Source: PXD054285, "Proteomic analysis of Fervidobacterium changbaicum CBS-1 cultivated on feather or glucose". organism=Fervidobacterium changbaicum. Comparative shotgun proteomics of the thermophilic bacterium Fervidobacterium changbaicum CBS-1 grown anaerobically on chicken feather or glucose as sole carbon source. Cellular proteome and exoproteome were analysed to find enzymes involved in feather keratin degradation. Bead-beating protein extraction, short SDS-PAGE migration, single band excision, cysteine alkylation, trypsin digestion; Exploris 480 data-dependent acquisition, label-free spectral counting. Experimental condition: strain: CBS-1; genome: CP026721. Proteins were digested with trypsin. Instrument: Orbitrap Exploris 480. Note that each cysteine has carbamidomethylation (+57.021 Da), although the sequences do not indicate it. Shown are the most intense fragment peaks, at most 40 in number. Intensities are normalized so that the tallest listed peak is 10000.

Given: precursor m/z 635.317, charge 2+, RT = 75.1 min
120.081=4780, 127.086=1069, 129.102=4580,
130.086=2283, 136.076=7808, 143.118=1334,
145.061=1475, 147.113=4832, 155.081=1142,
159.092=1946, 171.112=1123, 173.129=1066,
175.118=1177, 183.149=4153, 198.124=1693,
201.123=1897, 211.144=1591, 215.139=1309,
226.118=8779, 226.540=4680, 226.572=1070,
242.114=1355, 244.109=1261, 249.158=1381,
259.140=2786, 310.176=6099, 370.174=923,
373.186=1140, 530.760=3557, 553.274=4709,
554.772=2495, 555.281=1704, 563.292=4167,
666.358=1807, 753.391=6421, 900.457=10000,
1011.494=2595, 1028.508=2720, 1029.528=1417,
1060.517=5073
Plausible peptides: {"SGPQFSIGWYK": "99%"}
Molecular formula: C61H84N14O16; Bonds covered: 8 of 10; Protein match: Uncharacterized protein (CBS1_04805, A0ABX5QUP4); Protein positions: 75-85; Taxon: Fervidobacterium changbaicum; Residues whose order the peaks leave open: S1-G2, G8-W9
Explained peaks: 147.11 is y(1)+ | 310.18 is y(2)+ | 553.27 is y(4)+ | 666.36 is y(5)+ | 753.39 is y(6)+ | 900.46 is y(7)+ | 1028.51 is y(8)+ | 563.29 is y(9)++ | 145.06 is b(2)+ | 242.11 is b(3)+ | 370.17 is b(4)+ | 129.10 is y(1)-H2O+ | 130.09 is y(1)-NH3+ | 1011.49 is y(8)-NH3+ | 554.77 is y(9)-NH3++ | 127.09 is internal GP-CO | 143.12 is internal IG-CO | 155.08 is internal GP | 171.11 is internal IG | 173.13 is internal SI-CO | 198.12 is internal PQ-CO | 201.12 is internal SI | 226.12 is internal PQ | 244.11 is internal GW | 373.19 is internal PQF | 120.08 is immonium F | 136.08 is immonium Y | 159.09 is immonium W